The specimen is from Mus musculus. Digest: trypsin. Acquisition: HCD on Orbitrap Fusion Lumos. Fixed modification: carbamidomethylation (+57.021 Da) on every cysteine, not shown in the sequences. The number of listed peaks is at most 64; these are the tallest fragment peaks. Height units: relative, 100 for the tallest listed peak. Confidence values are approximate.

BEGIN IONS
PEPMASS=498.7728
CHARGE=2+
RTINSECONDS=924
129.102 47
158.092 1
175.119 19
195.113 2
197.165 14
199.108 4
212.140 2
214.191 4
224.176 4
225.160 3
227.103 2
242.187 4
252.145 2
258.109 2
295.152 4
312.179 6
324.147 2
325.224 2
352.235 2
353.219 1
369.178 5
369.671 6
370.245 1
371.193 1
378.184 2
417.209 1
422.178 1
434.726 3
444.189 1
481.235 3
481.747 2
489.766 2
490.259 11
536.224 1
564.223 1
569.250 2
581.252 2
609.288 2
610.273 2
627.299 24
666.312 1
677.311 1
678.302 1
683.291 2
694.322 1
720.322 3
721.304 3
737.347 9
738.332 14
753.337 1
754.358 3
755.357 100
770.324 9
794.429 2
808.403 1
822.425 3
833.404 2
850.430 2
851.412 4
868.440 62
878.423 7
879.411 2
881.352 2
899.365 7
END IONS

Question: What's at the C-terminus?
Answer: Arginine, i.e. R.

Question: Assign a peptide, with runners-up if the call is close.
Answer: KIQEWHR (confident)

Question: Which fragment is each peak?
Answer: 158.092 [y1-NH3] | 175.119 [y1] | 214.191 [a2] | 224.176 [b2-H2O] | 225.160 [b2-NH3] | 242.187 [b2] | 258.109 [internal QE] | 295.152 [y2-NH3] | 312.179 [y2] | 324.147 [internal WH] | 352.235 [b3-H2O] | 353.219 [b3-NH3] | 369.178 [y5-H2O++] | 369.671 [y5-NH3++] | 370.245 [b3] | 371.193 [internal IQE] | 378.184 [y5++] | 434.726 [y6++] | 444.189 [internal QEW] | 481.235 [y3-NH3] | 489.766 [precursor-H2O++] | 490.259 [precursor-NH3++] | 609.288 [y4-H2O] | 610.273 [y4-NH3] | 627.299 [y4] | 737.347 [y5-H2O] | 738.332 [y5-NH3] | 755.357 [y5] | 794.429 [a6] | 822.425 [b6] | 850.430 [y6-H2O] | 851.412 [y6-NH3] | 868.440 [y6]

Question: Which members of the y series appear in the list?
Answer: y1, y2, y4, y5 and y6.